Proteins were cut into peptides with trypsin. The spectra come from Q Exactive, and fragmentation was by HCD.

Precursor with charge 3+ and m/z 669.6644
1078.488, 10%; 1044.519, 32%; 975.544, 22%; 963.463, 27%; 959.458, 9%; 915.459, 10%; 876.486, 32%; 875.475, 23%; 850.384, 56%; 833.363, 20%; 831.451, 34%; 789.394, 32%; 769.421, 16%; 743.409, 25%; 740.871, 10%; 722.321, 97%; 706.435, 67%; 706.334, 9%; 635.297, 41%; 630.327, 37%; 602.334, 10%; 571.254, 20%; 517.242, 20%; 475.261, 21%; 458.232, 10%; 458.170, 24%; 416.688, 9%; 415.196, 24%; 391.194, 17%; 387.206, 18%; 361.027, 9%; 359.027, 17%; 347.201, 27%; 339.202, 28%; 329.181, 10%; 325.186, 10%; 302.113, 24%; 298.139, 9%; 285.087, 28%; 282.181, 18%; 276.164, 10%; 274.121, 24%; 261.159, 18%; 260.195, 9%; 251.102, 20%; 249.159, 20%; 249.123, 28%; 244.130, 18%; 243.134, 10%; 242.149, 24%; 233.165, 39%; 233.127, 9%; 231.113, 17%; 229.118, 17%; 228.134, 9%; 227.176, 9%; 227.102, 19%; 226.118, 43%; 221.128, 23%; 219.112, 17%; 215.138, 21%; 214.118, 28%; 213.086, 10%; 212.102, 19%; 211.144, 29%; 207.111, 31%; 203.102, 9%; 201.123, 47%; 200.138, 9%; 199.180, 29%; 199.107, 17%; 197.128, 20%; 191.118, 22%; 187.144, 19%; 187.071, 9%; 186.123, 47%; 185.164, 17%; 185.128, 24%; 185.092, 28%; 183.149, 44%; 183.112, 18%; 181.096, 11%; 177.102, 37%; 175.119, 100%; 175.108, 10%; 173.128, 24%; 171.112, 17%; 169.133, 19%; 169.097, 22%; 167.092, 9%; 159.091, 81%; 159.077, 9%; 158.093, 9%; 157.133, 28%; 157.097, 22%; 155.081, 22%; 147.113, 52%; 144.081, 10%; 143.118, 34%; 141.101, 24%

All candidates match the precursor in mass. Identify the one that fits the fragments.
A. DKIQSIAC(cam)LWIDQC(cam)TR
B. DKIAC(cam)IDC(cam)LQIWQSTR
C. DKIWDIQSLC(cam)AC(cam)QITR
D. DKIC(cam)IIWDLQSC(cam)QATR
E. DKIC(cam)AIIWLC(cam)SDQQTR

Answer: D, DKIC(cam)IIWDLQSC(cam)QATR. b and y ions matched to peaks: 3 for A, 3 for B, 3 for C, 14 for D and 4 for E.

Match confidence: 0.99
Peak annotations:
ion	m/z
y1-NH3	158.093
imm(W)	159.091
y1	175.119
b2-H2O	226.118
b2-NH3	227.102
b2	244.130
y2	276.164
LQS internal	329.181
b3-H2O	339.202
y3	347.201
IC(cam)I internal	387.206
IWD internal	415.196
y7-H2O 2+	416.688
y4-NH3	458.232
y4	475.261
b4	517.242
a5	602.334
b5	630.327
y5	635.297
y6	722.321
b6	743.409
y7-NH3	833.363
y7	850.384
y8	963.463
b8	1044.519
y9	1078.488